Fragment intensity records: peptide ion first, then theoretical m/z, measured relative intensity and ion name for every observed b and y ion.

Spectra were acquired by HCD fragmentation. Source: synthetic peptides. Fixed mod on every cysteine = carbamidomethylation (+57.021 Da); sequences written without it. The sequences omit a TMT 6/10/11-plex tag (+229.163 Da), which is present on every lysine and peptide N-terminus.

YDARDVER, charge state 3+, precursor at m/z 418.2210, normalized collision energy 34
175.1190	10	y1
304.1616	1	y2
368.2030	1	b4++
373.2012	100	y6++
393.2336	3	b1
403.2299	4	y3
425.7165	4	b5++
508.2605	24	b2
518.2569	4	y4
539.7720	2	b7++

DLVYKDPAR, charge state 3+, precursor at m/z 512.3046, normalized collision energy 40
175.1190	46	y1
246.1561	2	y2
343.2088	100	y3
345.1971	17	b1
458.2812	18	b2
539.3391	8	b5++
557.3496	16	b3
595.8584	3	y8++
596.8525	60	b6++
645.3789	2	b7++
680.8975	3	b8++
720.4130	6	b4

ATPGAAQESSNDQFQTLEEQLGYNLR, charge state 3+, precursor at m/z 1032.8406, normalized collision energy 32
175.1190	24	y1
288.2030	23	y2
301.2073	21	b1
402.2459	100	y3
556.3292	12	b4
565.3093	24	y4
622.3307	88	y5
627.3663	47	b5
698.4034	51	b6
735.4148	33	y6
826.4620	37	b7
863.4734	33	y7
955.5046	51	b8
992.5160	42	y8
1042.5366	22	b9
1121.5586	54	y9
1129.5687	14	b10
1234.6426	23	y10
1243.6116	9	b11
1335.6903	36	y11
1358.6385	14	b12
1463.7489	18	y12
1486.6971	13	b13

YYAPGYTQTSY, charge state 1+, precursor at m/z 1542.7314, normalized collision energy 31
182.0812	1	y1
269.1132	1	y2
370.1609	1	y3
393.2336	50	b1
498.2195	1	y4
556.2969	87	b2
627.3340	100	b3
724.3867	4	b4
781.4082	16	b5
916.4047	25	y8
944.4716	14	b6
987.4418	3	y9
1045.5192	7	b7
1173.5778	4	b8
1274.6255	2	b9